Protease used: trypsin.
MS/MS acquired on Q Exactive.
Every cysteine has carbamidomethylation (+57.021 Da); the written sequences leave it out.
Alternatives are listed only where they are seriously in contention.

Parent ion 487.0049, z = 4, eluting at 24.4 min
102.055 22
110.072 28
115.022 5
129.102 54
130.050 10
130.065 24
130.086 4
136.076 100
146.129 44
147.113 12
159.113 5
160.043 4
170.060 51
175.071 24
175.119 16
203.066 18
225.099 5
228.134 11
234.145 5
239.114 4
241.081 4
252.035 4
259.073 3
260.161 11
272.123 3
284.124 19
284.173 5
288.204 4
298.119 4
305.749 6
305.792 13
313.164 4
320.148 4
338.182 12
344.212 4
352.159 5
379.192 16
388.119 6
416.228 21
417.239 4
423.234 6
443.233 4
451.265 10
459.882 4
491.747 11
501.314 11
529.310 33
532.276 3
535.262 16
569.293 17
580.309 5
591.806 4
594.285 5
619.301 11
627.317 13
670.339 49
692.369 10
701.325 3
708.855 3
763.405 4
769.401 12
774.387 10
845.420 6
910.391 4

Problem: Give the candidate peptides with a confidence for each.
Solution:
  SRATLYALSHAVNNYHK 0.99

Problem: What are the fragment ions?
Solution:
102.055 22 ?
110.072 28 Imm-H
115.022 5 ?
129.102 54 y1-H2O
130.050 10 ?
130.065 24 ?
130.086 4 y1-NH3
136.076 100 Imm-Y
146.129 44 ?
147.113 12 y1
159.113 5 ?
160.043 4 ?
170.060 51 ?
175.071 24 ?
175.119 16 ?
203.066 18 ?
225.099 5 ?
228.134 11 ?
234.145 5 ?
239.114 4 ?
241.081 4 ?
252.035 4 ?
259.073 3 ?
260.161 11 ?
272.123 3 ?
284.124 19 ?
284.173 5 y2
288.204 4 ?
298.119 4 ?
305.749 6 ?
305.792 13 ?
313.164 4 ?
320.148 4 ?
338.182 12 b6-NH3++
344.212 4 ?
352.159 5 ?
379.192 16 y6-NH3++
388.119 6 ?
416.228 21 b4
417.239 4 ?
423.234 6 ?
443.233 4 ?
451.265 10 ?
459.882 4 ?
491.747 11 y8++
501.314 11 a5
529.310 33 b5
532.276 3 ?
535.262 16 y9++
569.293 17 ?
580.309 5 ?
591.806 4 y10++
594.285 5 ?
619.301 11 ?
627.317 13 y11++
670.339 49 ?
692.369 10 b6
701.325 3 ?
708.855 3 y12++
763.405 4 b7
769.401 12 ?
774.387 10 y6
845.420 6 y7
910.391 4 ?

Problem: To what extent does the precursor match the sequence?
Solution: From the calculated m/z, 487.0064, an error of -3.1 ppm follows.

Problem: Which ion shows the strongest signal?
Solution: Ion Imm-Y is the peak at m/z 136.076: the immonium ion of tyrosine.